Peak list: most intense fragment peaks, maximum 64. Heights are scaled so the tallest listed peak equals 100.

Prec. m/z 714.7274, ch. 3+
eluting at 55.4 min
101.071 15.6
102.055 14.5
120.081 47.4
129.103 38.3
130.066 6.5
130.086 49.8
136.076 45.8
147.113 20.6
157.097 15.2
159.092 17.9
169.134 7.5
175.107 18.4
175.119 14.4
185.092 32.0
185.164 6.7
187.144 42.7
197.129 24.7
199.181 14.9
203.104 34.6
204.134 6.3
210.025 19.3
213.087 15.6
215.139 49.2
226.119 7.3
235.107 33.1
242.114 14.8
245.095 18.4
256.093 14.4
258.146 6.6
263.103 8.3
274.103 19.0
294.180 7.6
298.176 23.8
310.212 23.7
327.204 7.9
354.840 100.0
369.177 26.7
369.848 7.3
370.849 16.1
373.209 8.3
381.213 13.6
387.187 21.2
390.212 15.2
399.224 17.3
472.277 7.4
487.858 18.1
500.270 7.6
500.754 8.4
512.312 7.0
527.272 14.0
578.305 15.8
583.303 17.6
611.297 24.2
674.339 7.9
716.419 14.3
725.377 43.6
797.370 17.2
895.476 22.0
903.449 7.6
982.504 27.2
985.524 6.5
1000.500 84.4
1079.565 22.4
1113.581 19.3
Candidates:
  TTITLIN[Deamidated]GTLLPTQFHWGK [0.90]
  TTITLINGTLLPTQFHWGK isolated at M+1 [0.10]
Deamidation and a 13C precursor both add about 1 Da.
Modifications: deamidation on N7
Formula: C100H156N24O28
Mass error: +3.9 ppm
Matched intensity: 43%
Bonds covered: 9 of 18
Protein: Deleted in lung and esophageal cancer protein 1 (DLEC1, Q9Y238)
Location: 988-1006
Measured neutral mass: 2141.160 Da
Order taken from the database: I3-L10, T13-Q14
Peak assignments under the best match: {"y8": 1000.500, "y1-NH3": 130.086, "imm. F": 120.081, "y1-H2O": 129.103, "b2": 203.104, "b2-H2O": 185.092, "internal PTQFH": 611.297, "b3-H2O": 298.176, "internal IN[Deamidated]GT": 387.187, "y1": 147.113, "y9": 1113.581, "internal N[Deamidated]GT": 274.103, "a2": 175.107, "imm. W": 159.092, "b4-H2O": 399.224, "internal PTQFHW": 797.370, "imm. Q": 101.071, "y3": 390.212, "internal N[Deamidated]GT-H2O": 256.093, "y4": 527.272, "y8²⁺": 500.754, "y5": 674.339, "y7": 903.449, "b5-H2O": 512.312, "y2": 204.134}

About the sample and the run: Biological source: Homo sapiens. Sample conditions: material: ejaculated spermatozoa. The enzyme used for digestion was trypsin. Note that fragmentation was by HCD.